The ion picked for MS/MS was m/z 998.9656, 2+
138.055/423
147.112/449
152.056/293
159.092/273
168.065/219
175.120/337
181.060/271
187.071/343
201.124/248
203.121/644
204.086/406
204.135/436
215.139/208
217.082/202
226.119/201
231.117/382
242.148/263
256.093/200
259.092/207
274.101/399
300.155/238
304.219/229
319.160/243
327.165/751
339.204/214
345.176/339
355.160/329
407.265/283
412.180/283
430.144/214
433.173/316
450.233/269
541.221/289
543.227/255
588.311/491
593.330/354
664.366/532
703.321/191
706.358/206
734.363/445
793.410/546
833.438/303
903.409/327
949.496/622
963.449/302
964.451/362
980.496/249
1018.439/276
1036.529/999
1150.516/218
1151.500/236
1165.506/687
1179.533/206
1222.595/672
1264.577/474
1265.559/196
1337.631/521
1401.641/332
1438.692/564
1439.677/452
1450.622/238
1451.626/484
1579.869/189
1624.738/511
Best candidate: ESGVGETDWSGVEAGEFLK [near certain, 99%]
Mods: none
Mass error: +5.2 ppm
Matched intensity: 36%
Bond coverage: 13 of 18
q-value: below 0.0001
Source protein: 182 kDa tankyrase-1-binding protein (TNKS1BP1, F6YM25)
Protein's organism: Callithrix jacchus
Neutral mass: 1995.917 Da
Order not fixed by the main ion series: E1-S2, G5-E6, G11-V12, G15-E16, F17-L18
Peak labels:
138.055/423 (?)
147.112/449 (y1)
152.056/293 (?)
159.092/273 (immonium W)
168.065/219 (?)
175.120/337 (?)
181.060/271 (?)
187.071/343 (?)
201.124/248 (?)
203.121/644 (?)
204.086/406 (?)
204.135/436 (?)
215.139/208 (?)
217.082/202 (b2)
226.119/201 (?)
231.117/382 (?)
242.148/263 (?)
256.093/200 (b3-H2O)
259.092/207 (?)
274.101/399 (b3)
300.155/238 (internal-VEA)
304.219/229 (?)
319.160/243 (?)
327.165/751 (?)
339.204/214 (?)
345.176/339 (?)
355.160/329 (b4-H2O)
407.265/283 (y3)
412.180/283 (b5-H2O)
430.144/214 (?)
433.173/316 (?)
450.233/269 (?)
541.221/289 (b6-H2O)
543.227/255 (?)
588.311/491 (?)
593.330/354 (y5)
664.366/532 (y6)
703.321/191 (?)
706.358/206 (?)
734.363/445 (?)
793.410/546 (y7)
833.438/303 (?)
903.409/327 (?)
949.496/622 (y9)
963.449/302 (?)
964.451/362 (?)
980.496/249 (?)
1018.439/276 (?)
1036.529/999 (y10)
1150.516/218 (?)
1151.500/236 (?)
1165.506/687 (?)
1179.533/206 (?)
1222.595/672 (y11)
1264.577/474 (?)
1265.559/196 (?)
1337.631/521 (y12)
1401.641/332 (?)
1438.692/564 (y13)
1439.677/452 (?)
1450.622/238 (?)
1451.626/484 (?)
1579.869/189 (?)
1624.738/511 (y15)

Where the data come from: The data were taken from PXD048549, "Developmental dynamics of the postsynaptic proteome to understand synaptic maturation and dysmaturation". Species in the dataset: Callithrix jacchus and Mus musculus. Peptides were generated by digestion with trypsin. Instrument used: Q Exactive HF-X. Fragmentation used: HCD.